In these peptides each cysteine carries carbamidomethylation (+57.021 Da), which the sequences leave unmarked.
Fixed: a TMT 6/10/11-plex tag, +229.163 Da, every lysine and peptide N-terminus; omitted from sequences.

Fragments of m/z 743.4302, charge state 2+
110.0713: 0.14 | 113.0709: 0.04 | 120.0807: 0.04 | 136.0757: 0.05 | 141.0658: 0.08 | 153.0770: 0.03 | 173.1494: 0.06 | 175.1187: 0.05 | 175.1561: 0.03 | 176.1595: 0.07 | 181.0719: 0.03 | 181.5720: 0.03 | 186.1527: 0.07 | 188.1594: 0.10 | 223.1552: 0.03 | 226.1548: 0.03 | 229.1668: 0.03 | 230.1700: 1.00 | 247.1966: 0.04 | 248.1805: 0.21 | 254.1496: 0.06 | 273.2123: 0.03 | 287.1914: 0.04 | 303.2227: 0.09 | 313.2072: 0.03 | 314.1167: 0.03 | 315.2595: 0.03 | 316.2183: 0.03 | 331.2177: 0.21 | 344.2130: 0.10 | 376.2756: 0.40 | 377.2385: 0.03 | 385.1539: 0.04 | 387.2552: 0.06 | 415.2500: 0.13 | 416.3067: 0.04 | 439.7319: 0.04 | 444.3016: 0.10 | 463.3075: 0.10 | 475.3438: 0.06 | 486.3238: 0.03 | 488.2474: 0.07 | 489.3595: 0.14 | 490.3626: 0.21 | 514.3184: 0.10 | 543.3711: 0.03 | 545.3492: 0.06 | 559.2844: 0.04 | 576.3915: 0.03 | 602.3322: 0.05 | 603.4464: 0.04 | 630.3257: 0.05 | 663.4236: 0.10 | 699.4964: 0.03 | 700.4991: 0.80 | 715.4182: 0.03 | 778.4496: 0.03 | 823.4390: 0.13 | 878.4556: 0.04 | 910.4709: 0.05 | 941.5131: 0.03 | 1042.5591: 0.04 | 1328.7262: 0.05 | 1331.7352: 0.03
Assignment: TITYDSLSK
Certainty: almost certain, 99%
Could also be: none
PTMs: only the fixed ones
Formula: C61[13C]8H114N12[15N]2O21
Theoretical neutral mass: 1484.8492 Da
Precursor mass error: -2.3 ppm
Matched intensity: 41%
Backbone bonds with an ion: 8 of 8
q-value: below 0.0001
Interpreted peaks: 230.1700 (intact tag), 376.2756 (y1), 331.2177 (b1), 823.4390 (b5), 663.4236 (y4), 463.3075 (y2), 444.3016 (b2), 303.2227 (a1), 545.3492 (b3), 910.4709 (b6), 136.0757 (imm(Y)), 416.3067 (a2), 1042.5591 (y7), 576.3915 (y3), 778.4496 (y5), 941.5131 (y6)

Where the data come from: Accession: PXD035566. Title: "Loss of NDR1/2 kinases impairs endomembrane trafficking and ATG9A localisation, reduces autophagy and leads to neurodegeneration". Organism(s): Mus musculus. The sample: strain: C57BL/6J background; material: hippocampus; time: postnatal day 20; extract: total proteome (phospho-enrichment flow-through), high-pH reversed-phase fraction; tmt mix: 5 control and 5 Ndr1/2 double knockout hippocampi; fraction: high-pH fraction 4. Proteins were subjected to digestion with trypsin. MS2 spectra: HCD, acquired on Orbitrap Eclipse.